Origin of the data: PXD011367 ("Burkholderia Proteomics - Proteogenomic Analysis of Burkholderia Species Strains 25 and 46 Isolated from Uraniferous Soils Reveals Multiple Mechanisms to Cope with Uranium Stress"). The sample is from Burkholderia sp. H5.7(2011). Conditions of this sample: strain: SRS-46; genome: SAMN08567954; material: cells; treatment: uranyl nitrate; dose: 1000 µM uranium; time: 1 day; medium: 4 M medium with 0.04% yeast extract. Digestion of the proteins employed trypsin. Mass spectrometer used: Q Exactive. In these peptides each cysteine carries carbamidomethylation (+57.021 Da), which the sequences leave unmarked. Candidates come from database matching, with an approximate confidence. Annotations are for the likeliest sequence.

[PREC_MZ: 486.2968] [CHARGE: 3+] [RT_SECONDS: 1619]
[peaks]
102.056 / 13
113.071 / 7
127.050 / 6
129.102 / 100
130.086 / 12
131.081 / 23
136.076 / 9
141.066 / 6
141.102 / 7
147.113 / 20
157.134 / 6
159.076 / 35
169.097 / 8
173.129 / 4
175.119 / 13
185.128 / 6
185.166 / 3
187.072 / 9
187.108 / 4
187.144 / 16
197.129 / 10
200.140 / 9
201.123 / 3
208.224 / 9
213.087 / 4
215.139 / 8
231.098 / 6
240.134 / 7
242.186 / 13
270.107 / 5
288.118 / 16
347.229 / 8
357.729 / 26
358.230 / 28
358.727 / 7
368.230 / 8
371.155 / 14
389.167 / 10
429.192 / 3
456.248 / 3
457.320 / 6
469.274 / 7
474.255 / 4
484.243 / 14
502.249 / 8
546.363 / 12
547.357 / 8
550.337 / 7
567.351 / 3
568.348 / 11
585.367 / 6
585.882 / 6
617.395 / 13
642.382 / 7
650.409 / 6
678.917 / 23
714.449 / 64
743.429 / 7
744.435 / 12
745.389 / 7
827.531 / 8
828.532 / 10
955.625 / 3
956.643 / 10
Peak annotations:
102.056: immonium E
129.102: y1-18
130.086: y1-17
131.081: a2
141.066: b2-18
141.102: int PA-28
147.113: y1
159.076: b2
169.097: int PA
173.129: int TV-28
187.072: int GE
187.144: int TI-28
197.129: int TI-18
200.140: int AK
201.123: int TV
213.087: int ET-18
215.139: int TI
231.098: int ET
240.134: int PAA
242.186: int IK
270.107: b3-18
288.118: b3
347.229: y3
357.729: y7^2+
368.230: int PAAK
371.155: b4-18
389.167: b4
469.274: int PAAKT
474.255: a5
484.243: b5-18
502.249: b5
546.363: y5
568.348: int PAAKTV
617.395: y6
714.449: y7
743.429: b7
827.531: y8
955.625: y9
Best candidate: TGETIKIPAAKTVK
Conf.: high
Next best: none in contention
Chemical formula: C65H117N17O20
Calculated mass: 1455.8661 Da
Backbone bonds with an ion: 10 of 13
Protein match: Bacterial DNA-binding family protein (hupB, A0A081V8L5)
Observed mass: 1455.869 Da
Stretches of unproven order: T1-G2, A10-K11, T12-V13